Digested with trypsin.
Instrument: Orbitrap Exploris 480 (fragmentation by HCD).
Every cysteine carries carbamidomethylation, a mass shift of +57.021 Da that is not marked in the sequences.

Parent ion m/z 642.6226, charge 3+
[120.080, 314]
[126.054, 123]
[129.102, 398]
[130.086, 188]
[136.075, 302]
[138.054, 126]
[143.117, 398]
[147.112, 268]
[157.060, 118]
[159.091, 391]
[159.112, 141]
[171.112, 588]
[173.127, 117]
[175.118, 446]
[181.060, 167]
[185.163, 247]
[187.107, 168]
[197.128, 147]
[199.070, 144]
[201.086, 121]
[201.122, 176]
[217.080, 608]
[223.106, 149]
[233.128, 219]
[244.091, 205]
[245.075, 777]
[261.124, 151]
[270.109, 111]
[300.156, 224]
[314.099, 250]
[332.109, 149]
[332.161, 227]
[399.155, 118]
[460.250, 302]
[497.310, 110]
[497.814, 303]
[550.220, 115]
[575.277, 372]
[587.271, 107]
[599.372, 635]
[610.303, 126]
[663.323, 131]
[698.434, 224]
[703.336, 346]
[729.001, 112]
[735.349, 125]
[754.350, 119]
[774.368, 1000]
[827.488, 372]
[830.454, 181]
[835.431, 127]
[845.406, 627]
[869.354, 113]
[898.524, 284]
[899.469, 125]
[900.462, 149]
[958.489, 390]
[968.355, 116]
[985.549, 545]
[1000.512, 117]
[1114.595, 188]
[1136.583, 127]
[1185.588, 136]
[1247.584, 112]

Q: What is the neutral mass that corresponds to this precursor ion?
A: A neutral mass of 1924.846 Da follows from (m/z − 1.00728) × 3.

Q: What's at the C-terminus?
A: Residue: arginine (R).

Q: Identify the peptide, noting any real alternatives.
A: DESSPYAAM[+15.9949]LAAQDVADR
Match confidence: confident

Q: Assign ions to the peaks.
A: 774.368: y7; 245.075: b2; 845.406: y8; 217.080: a2; 175.118: y1; 958.489: y9; 575.277: y5; 703.336: y6; 460.250: y4; 136.075: immonium Y; 314.099: b3-H2O; 332.161: internal PYA; 332.109: b3; 754.350: y14^2; 968.355: b9; 1247.584: y12

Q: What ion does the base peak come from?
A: Peak m/z 774.368 -> y7: the last 7 residues (AQDVADR), charge 1+.

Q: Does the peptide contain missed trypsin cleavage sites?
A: Zero missed sites.

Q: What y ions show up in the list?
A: y1, y4, y5, y6, y7, y8, y9, y12 and y14.